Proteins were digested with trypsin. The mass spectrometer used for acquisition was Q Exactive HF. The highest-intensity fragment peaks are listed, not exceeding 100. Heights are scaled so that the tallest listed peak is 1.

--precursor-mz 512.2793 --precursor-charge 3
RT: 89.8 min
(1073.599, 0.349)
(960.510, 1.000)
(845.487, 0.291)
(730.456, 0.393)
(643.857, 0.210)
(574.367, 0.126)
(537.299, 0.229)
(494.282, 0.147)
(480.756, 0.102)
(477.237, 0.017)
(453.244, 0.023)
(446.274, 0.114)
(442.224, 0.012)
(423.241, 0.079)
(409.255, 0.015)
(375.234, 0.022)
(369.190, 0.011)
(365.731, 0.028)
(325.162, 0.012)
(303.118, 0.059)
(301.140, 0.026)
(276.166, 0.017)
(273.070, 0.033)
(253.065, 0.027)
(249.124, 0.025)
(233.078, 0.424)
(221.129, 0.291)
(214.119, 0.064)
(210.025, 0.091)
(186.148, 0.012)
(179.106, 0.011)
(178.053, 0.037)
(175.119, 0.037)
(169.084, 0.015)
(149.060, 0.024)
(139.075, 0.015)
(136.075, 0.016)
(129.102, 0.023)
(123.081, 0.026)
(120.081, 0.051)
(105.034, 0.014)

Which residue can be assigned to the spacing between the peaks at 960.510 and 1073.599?
That is a gap of 113.089, so it matches leucine or isoleucine (L/I) (residue mass 113.084).

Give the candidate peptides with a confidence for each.
1. TFGGVIDDGVKAVTR: secure, 99%

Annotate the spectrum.
120.081 is imm F, 175.119 is y1, 214.119 is internal GGV, 221.129 is a2, 249.124 is b2, 276.166 is y2, 365.731 is y7²⁺, 375.234 is y3, 423.241 is y8²⁺, 446.274 is y4, 480.756 is y9²⁺, 537.299 is y10²⁺, 574.367 is y5, 643.857 is y13²⁺, 730.456 is y7, 845.487 is y8, 960.510 is y9, 1073.599 is y10

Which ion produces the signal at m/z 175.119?
The ion y1 gives the peak at m/z 175.119; it corresponds to the last residue (R), charge 1+.

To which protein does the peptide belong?
SAC domain-containing protein (CHLRE_09g388750v5, A0A2K3DDN4), residues 483 to 497.

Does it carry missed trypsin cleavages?
1 missed, following K11.

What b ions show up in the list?
b2.